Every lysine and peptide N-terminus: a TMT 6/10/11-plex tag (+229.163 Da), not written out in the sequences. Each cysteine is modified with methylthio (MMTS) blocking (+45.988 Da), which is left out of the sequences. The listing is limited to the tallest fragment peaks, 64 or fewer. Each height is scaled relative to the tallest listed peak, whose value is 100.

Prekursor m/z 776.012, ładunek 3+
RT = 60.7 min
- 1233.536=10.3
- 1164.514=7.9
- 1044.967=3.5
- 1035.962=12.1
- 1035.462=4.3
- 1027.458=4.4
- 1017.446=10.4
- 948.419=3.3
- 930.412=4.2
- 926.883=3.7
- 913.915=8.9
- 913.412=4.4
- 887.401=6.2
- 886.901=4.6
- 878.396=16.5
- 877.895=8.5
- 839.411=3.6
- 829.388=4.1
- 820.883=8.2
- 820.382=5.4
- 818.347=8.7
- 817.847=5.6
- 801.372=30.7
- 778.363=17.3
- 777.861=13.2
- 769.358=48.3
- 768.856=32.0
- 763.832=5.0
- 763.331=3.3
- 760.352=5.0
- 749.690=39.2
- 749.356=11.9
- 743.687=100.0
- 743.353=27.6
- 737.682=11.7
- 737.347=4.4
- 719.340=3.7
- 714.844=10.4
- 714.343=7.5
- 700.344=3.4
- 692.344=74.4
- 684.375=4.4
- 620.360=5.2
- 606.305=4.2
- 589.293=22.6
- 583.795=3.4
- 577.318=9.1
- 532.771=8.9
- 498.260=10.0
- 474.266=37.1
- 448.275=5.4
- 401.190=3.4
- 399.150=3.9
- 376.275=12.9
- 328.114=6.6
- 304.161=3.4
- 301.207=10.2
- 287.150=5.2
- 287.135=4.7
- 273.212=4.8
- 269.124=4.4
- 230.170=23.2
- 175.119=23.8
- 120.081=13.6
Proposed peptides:
#1 AFEDFRS(+79.97)FSEPDDAVER, probability 99%
Mods: phosphorylation on S7; Molecular formula: C96[13C]4H146N24[15N]O37P; Intensity explained: 65%; Bond coverage: 14 of 16; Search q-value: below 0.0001; Species: Mus musculus; Precursor neutral mass: 2325.014 Da; Residues the ladder does not order: P11-D12, A14-V15
Fragment ions: b4+ 692.34; y13-H3PO4++ 13C 769.36; y4+ 474.27; y13-H3PO4++ 768.86; y7+ 801.37; precursor-H3PO4+++ 743.35; y1+ 175.12; cleaved tag 230.17; y5+ 589.29; b13-H3PO4++ 13C 878.40; imm. F 120.08; b10-H3PO4++ 13C 714.84; y9+ 1017.45; y11-H3PO4+ 1233.54; b1+ 301.21; b6++ 498.26; b3+ 577.32; b14-H3PO4++ 13C 913.92; b7-H3PO4++ 532.77; y13++ 13C 818.35; b13-H3PO4++ 877.90; b12-H3PO4++ 13C 820.88; y10+ 1164.51; b10-H3PO4++ 714.34; internal PDD 328.11; y13++ 817.85; b2+ 448.28; b12-H3PO4++ 820.38; b10++ 13C 763.83; a1+ 273.21; y2-NH3+ 287.14; b14-H3PO4++ 913.41; y8+ 930.41; b8-H3PO4++ 606.31; internal PDDA 399.15; b13++ 926.88; b5+ 839.41; y2+ 304.16; y7++ 401.19; b10++ 763.33

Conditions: The biological material was derived from Mus musculus. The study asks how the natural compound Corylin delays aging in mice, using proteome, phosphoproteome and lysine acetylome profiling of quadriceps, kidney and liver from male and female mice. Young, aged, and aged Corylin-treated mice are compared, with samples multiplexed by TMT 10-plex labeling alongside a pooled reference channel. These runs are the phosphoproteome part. Sample conditions: strain: C57BL/6J; material: quadriceps muscle; extract: TiO2 phosphopeptide enrichment (acetyl-lysine flow-through); sex: female; mixed groups: young, aged, aged + Corylin, pooled reference. Proteins were proteolysed with trypsin. The instrument used was Orbitrap Fusion Lumos.